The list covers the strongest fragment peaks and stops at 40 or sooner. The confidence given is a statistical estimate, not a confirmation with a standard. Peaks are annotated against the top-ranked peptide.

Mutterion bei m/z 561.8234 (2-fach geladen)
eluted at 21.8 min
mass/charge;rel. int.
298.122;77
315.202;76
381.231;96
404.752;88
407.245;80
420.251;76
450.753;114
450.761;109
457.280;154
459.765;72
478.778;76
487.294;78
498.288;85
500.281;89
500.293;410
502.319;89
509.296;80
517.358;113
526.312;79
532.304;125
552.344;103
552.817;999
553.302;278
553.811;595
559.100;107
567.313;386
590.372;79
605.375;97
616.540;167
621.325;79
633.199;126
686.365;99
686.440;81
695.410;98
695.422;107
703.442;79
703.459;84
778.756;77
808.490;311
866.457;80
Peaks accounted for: y4 = 420.251, y5 = 567.313, y6 = 695.410, y7 = 808.490, y7++ = 404.752, b7++ = 459.765, b8++ = 509.296, b2-NH3 = 298.122, b5-NH3 = 686.365, b6-H2O++ = 407.245, b7-H2O++ = 450.761, b8-H2O++ = 500.293, parent-H2O++ = 552.817, parent-NH3++ = 553.302, KSV internal = 315.202
Peptide call: QWIKFKSVS 0.99
Formula: C54H83N13O13 | Monoisotopic mass: 1121.6233 Da | Bonds covered: 6 of 8 | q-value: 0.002 | Source protein: Pyruvate dehydrogenase E1 component subunit alpha, somatic form, mitochondrial (Pdha1, P35486) | Species: Mus musculus | Measured neutral mass: 1121.632 Da

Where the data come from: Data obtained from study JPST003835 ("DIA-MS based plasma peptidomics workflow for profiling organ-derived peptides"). Species: Mus musculus. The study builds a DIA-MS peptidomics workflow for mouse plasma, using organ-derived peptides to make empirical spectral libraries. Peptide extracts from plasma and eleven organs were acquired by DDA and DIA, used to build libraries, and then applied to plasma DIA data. No protease was used to prepare these peptides. Instrument = timsTOF HT.